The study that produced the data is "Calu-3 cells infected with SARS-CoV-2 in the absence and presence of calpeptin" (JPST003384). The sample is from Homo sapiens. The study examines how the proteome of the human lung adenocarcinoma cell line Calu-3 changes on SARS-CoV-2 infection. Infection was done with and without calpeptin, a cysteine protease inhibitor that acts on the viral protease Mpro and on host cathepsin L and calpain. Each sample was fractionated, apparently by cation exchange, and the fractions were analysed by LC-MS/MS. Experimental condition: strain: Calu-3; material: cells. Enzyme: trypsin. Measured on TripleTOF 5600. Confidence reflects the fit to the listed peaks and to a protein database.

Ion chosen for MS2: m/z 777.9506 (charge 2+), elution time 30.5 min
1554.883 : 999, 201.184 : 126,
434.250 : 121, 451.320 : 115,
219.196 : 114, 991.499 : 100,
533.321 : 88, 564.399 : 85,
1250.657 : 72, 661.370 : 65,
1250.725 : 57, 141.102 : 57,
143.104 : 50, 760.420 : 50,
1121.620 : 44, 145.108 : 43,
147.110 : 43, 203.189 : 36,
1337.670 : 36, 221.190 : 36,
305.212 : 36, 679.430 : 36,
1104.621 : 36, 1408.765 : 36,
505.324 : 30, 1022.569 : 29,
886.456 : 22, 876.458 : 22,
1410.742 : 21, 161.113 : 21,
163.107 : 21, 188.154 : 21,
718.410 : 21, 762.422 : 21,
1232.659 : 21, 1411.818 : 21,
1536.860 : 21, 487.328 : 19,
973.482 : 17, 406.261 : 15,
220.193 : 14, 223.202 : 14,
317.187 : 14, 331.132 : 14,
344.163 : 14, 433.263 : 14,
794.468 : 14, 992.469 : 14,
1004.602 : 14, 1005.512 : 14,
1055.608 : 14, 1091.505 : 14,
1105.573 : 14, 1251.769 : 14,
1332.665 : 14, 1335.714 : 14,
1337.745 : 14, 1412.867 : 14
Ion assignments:
1554.883  precursor
434.250  b1
451.320  y1
991.499  b6
533.321  b2
564.399  y2
661.370  b3
1121.620  y7
305.212  cleaved tag
679.430  y3
1104.621  y7-NH3
505.324  a2
1022.569  y6
876.458  b5
762.422  b4
973.482  b6-H2O
406.261  a1
Sequence: (+304.21)-EVQTNDLK(+304.21)
Confidence: very strong
Competing matches: none
Mods: an iTRAQ 8-plex tag on the N-terminus and an iTRAQ 8-plex tag on K8 | Monoisotopic mass: 1553.8874 Da | Intensity explained: 60% | Cleavages seen: 7 of 7 | Protein: Small ribosomal subunit protein eS1 (RPS3A, P61247) | Protein positions: 175-182 | Measured neutral mass: 1553.887 Da